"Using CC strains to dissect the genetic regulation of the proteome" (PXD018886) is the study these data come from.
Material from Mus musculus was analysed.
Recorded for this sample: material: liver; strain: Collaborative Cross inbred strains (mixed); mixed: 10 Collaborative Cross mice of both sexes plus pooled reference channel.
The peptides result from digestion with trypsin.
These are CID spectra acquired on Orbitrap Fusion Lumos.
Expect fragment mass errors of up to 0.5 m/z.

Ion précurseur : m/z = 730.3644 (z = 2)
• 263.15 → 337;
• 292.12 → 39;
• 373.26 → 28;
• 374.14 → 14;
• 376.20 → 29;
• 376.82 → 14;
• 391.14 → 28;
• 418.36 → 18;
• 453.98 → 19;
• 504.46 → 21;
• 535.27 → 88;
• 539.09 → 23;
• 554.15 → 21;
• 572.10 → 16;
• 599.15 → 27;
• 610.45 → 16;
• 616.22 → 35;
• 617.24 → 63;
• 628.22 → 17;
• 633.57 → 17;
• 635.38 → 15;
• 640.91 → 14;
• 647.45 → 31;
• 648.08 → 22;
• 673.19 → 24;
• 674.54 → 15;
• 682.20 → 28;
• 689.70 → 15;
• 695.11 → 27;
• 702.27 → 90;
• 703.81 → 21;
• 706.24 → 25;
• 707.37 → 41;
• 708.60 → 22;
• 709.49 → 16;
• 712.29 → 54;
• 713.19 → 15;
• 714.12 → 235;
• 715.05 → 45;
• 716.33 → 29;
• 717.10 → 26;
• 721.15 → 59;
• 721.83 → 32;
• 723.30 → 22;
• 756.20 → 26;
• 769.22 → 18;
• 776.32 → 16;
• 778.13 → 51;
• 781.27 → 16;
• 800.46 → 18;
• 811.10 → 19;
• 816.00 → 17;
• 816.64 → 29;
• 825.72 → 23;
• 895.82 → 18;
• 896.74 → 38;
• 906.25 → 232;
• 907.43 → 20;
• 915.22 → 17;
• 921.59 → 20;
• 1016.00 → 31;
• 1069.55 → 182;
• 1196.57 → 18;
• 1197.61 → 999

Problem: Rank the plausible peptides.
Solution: (tmt)-WYQAGAYQPF (near certain, 99%)

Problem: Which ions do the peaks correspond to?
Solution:
mz,ion
263.15,y(2)
391.14,y(3)
554.15,y(4)
682.20,y(6)
707.37,b(3)
906.25,b(6)
1069.55,b(7)
1197.61,b(8)
907.43,b(6) M+1